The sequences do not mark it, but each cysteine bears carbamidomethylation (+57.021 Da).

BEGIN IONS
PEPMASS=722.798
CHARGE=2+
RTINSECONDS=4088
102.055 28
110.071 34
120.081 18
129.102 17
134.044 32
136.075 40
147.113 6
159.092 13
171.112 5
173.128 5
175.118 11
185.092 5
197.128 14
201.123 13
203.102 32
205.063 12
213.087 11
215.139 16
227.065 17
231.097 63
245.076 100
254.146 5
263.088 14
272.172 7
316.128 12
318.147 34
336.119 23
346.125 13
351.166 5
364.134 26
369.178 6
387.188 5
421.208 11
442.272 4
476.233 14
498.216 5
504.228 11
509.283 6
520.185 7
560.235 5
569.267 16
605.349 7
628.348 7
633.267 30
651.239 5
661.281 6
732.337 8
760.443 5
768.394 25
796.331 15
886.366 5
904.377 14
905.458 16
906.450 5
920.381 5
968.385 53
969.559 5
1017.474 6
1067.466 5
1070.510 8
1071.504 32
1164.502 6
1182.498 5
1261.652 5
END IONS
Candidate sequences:
1) LGM(ox)WEYGDITED, probability 99%
PTMs: oxidation on M3
Formula: C63H89N13O24S
Calculated mass: 1443.5864 Da
Bond coverage: 9 of 11
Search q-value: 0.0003
Protein's organism: Sordaria macrospora
Stretches of unproven order: L1-G2, G7-D8
Marked peaks: 134.04 is y1; 263.09 is y2; 364.13 is y3; 171.11 is b2; 318.15 is b3; 504.23 is b4; 633.27 is b5; 796.33 is b6; 968.39 is b8; 245.08 is y2-H2O; 346.13 is y3-H2O; 569.27 is b5-CH4SO; 732.34 is b6-CH4SO; 904.38 is b8-CH4SO; 1164.50 is b10-H2O; 476.23 is a4; 336.12 is internal-YGD; 387.19 is internal-GDIT; 520.19 is internal-GM(ox)WE; 102.06 is imm E; 136.08 is imm Y; 159.09 is imm W

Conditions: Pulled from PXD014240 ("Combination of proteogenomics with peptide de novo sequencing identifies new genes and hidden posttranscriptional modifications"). Organism of origin: Sordaria macrospora. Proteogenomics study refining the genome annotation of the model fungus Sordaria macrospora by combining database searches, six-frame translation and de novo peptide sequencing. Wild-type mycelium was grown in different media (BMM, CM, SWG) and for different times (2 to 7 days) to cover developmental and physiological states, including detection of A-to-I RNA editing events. Recorded for this sample: strain: R19027 (wild type); genotype: wild type; genome: PRJNA391581; material: mycelium; time: 7 days; medium: BMM liquid medium; method: trypsin digestion, pH 8. Cleavage enzyme: trypsin.